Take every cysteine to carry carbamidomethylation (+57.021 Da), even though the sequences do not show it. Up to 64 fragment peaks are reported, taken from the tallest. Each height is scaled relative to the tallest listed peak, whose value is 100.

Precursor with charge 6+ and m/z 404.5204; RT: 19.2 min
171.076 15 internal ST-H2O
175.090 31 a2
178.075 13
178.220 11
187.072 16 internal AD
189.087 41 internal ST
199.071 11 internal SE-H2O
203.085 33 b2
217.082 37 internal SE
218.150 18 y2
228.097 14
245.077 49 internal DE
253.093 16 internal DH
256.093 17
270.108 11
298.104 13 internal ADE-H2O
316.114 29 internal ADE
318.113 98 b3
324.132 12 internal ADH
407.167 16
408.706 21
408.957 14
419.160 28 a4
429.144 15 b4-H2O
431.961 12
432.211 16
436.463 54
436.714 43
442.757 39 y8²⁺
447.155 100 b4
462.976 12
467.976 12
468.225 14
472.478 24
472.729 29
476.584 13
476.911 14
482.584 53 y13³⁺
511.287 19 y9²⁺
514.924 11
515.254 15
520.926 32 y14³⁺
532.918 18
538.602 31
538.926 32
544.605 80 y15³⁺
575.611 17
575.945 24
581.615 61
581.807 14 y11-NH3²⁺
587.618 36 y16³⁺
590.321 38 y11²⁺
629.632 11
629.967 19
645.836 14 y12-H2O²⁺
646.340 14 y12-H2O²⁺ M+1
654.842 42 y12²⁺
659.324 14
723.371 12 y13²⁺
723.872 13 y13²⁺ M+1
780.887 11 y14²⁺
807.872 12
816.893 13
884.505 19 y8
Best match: MADEAGSEADHEGTHSTKRGHAK [99%]
Theoretical neutral mass: 2421.0727 Da | Explained intensity: 61% | Bond coverage: 12 of 22 | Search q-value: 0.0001 | Neutral mass: 2421.079 Da

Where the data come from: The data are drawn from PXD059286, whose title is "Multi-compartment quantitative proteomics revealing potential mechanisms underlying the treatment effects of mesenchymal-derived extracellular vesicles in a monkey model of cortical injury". The sample was taken from Macaca mulatta. Sample details: material: depleted plasma; health: cortical injury of primary motor cortex; time: 14 days after injury (before second infusion). The sample was digested using trypsin. These are HCD spectra acquired on Orbitrap Fusion Lumos.